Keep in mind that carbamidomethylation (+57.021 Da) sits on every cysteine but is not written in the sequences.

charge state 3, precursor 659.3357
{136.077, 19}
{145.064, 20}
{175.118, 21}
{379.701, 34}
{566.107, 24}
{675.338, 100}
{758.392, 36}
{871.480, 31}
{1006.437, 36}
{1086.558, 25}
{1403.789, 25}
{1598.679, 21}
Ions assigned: y1 (175.118) | y7 (675.338) | y10 (1006.437) | b7 (758.392) | b7^2 (379.701) | b8 (871.480)
Match: HLHEALGLVDTDPSATSGR - fairly confident
Mods: none
Chemical formula: C83H134N26O30
Theoretical neutral mass: 1974.9759 Da
Intensity explained: 66%
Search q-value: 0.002
From protein: PH domain-containing protein (ASPBRDRAFT_53404, A0A1L9UNP8)
Protein positions: 293-311
Species: Aspergillus brasiliensis
Observed mass: 1974.985 Da
Residues the ladder does not order: H1-G7, D10-D12, P13-G18

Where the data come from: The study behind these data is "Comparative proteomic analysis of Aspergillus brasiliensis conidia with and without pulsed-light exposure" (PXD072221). Source species: Aspergillus brasiliensis CBS 101740. Proteins briefly migrated in SDS-PAGE, excised as a single band, cysteines alkylated, trypsin digested; label-free LC-MS/MS on a Q Exactive HF. Conditions of this sample: strain: CBS 101740; material: conidia; treatment: pulsed light; dose: 1.24 J/cm2. Cleavage enzyme: trypsin. Mass spectrometer: Q Exactive HF.